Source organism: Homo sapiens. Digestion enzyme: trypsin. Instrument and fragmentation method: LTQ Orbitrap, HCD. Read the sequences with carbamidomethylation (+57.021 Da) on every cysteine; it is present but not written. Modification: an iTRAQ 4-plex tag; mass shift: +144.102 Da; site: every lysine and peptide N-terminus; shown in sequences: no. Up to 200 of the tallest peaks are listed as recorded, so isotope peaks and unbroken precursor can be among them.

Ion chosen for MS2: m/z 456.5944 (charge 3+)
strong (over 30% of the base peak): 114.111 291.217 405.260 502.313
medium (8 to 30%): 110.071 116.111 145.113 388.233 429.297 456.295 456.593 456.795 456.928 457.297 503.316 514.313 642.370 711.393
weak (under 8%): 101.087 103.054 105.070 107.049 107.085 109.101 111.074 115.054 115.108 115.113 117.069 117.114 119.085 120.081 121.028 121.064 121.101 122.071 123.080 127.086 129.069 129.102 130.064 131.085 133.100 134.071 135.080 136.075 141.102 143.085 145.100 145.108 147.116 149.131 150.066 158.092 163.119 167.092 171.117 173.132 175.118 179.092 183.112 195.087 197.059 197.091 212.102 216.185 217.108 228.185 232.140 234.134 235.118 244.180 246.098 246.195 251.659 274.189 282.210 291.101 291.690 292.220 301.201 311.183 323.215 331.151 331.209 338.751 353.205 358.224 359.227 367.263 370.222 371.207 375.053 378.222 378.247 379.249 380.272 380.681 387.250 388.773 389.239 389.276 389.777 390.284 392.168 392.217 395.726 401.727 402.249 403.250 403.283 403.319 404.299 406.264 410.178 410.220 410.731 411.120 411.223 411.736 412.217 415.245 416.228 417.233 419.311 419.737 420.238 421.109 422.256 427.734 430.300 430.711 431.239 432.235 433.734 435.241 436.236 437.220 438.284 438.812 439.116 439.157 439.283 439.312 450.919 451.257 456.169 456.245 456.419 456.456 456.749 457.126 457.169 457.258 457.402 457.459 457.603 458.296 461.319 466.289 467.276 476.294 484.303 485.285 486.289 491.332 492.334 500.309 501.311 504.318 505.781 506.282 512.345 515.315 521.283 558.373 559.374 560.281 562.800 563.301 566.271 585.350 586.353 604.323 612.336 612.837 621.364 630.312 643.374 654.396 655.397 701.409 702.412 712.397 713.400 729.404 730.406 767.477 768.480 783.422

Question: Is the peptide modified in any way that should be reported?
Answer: No modifications to list.

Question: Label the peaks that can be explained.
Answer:
110.071: Imm-H
111.074: Imm-H M+1
114.111: reporter ion
115.108: reporter ion
115.113: reporter ion
116.111: reporter ion
117.114: reporter ion
212.102: int(PN)
216.185: a1
235.118: int(HP)
244.180: b1
251.659: y3++
274.189: y1-NH3
291.217: y1
292.220: y1 M+1
358.224: b2
359.227: b2 M+1
387.250: y2-H2O
388.233: y2-NH3
389.239: y2-NH3 M+1
392.217: y6++
405.260: y2
406.264: y2 M+1
427.734: y7++
429.297: a3
430.300: a3 M+1
433.734: b8++
450.919: p-NH3+++
451.257: p-NH3+++ M+1
456.593: p+++
456.928: p+++ M+1
457.258: p+++ M+2
484.303: y3-H2O
485.285: y3-NH3
486.289: y3-NH3 M+1
502.313: y3
503.316: y3 M+1
504.318: y3 M+2
505.781: y9++
506.282: y9++ M+1
514.313: b4
515.315: b4 M+1
562.800: y10++
585.350: b5
586.353: b5 M+1
621.364: y4-H2O
642.370: b6
643.374: b6 M+1
701.409: a7
702.412: a7 M+1
711.393: b7-H2O
712.397: b7-H2O M+1
713.400: b7-H2O M+2
729.404: b7
730.406: b7 M+1
783.422: y6

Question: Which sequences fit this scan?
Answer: VNVGAGSHPNK (99%)

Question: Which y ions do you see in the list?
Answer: y1, y2, y3, y6, y7, y9 and y10.

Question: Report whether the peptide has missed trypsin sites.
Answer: None present.

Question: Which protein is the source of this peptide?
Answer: Filamin-A (FLNA, P21333), residues 761 to 771.